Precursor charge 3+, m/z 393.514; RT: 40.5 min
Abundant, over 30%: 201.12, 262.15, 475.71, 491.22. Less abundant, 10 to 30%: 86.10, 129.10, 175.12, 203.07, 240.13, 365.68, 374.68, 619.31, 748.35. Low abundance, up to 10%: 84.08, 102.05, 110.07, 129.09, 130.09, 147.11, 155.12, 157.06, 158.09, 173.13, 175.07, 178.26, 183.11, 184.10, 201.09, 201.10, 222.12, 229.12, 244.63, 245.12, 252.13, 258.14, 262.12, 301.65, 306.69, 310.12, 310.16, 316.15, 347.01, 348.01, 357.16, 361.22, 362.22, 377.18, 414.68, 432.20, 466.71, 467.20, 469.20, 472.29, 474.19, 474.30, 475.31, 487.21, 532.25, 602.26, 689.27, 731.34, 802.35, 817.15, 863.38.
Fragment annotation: 175.12 (y1+), 262.15 (y2+), 377.18 (y3+), 491.22 (y4+), 619.31 (y5+), 310.16 (y5++), 748.35 (y6+), 374.68 (y6++), 863.38 (y7+), 432.20 (y7++), 475.71 (y8++), 532.25 (y9++), 229.12 (b2+), 316.15 (b3+), 802.35 (b7+), 158.09 (y1-NH3+), 245.12 (y2-NH3+), 474.19 (y4-NH3+), 301.65 (y5-NH3++), 365.68 (y6-H2O++), 466.71 (y8-H2O++), 467.20 (y8-NH3++), 201.12 (a2+), 175.07 (int. SD-CO), 203.07 (int. SD), 240.13 (int. EK-H2O), 258.14 (int. EK), 487.21 (int. DEKN), 84.08 (imm K-NH3), 86.10 (imm L/I), 102.05 (imm E)
Interpretation: N[+0.9840]LSDEKNDSR - 0.99
Molecular formula: C45H75N15O22
Calculated monoisotopic mass: 1177.5211 Da
Matched intensity: 77%
Bonds covered: 9 of 9
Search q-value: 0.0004
Observed mass: 1177.520 Da

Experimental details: Sample details: organism: Saccharomyces cerevisiae. Protease used: trypsin. Fragmentation was carried out by HCD.